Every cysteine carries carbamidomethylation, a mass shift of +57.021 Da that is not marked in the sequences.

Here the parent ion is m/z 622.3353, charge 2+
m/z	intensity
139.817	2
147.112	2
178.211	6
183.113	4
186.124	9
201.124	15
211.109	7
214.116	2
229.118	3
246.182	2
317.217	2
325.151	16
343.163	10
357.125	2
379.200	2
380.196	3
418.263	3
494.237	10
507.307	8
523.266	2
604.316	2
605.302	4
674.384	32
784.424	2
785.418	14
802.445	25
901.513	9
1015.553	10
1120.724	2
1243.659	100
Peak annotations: 1243.659 is prec | 674.384 is y7 | 802.445 is y8 | 325.151 is b3-H2O | 201.124 is a2 | 785.418 is y8-NH3 | 343.163 is b3 | 1015.553 is y10 | 901.513 is y9 | 211.109 is b2-H2O | 229.118 is b2 | 418.263 is y4 | 147.112 is y1 | 317.217 is y3 | 784.424 is y8-H2O | 246.182 is y2
Best candidate: EVNVQGAQTAVK (0.99)
Modified residues: none
Formula: C52H90N16O19
Theoretical neutral mass: 1242.6568 Da
Precursor mass error: -0.6 ppm
Matched intensity: 82%
Backbone bonds with an ion: 8 of 11
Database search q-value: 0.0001
Measured neutral mass: 1242.656 Da
Residues whose order the peaks leave open: E1-V2, G6-Q8

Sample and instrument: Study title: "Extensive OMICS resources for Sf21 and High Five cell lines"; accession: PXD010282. Organisms in this study: Spodoptera frugiperda and Trichoplusia ni. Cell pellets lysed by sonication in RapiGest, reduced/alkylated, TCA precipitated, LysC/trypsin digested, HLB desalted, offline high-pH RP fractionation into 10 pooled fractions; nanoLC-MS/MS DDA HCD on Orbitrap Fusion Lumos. Sample conditions: strain: High Five; material: cells; extract: tryptic peptides, high pH reversed-phase prefractionated; method: MaxQuant Andromeda peak list, HCD FTMS. Digest: trypsin. The software merged each recognised isotope cluster into one peak at charge 1.